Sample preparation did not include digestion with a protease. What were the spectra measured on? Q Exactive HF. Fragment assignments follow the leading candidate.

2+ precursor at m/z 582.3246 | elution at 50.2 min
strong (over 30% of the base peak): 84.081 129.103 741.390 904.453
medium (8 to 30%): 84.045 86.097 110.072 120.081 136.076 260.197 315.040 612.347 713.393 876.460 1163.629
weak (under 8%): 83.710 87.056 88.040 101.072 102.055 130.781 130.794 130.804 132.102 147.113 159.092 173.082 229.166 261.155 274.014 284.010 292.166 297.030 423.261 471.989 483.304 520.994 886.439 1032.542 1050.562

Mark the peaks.
mz,ion
84.045,Imm-E-H2O
84.081,Imm-K-NH3
86.097,Imm-L/I
87.056,Imm-N
102.055,Imm-E
132.102,y1
136.076,Imm-Y
260.197,y2
423.261,y3
483.304,b4
612.347,b5
713.393,a6
741.390,b6
876.460,a7
886.439,b7-H2O
904.453,b7
1032.542,b8

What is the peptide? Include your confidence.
{"RVINEEYKI": "99%"}

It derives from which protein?
Histone-binding protein RBBP4 (RBBP4, Q09028), residues 15 to 23; it is shared, with other genes numbering 1.

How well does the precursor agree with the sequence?
Theoretical m/z = 582.3246, thus error = 0.0 ppm.

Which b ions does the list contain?
b4, b5, b6, b7 and b8.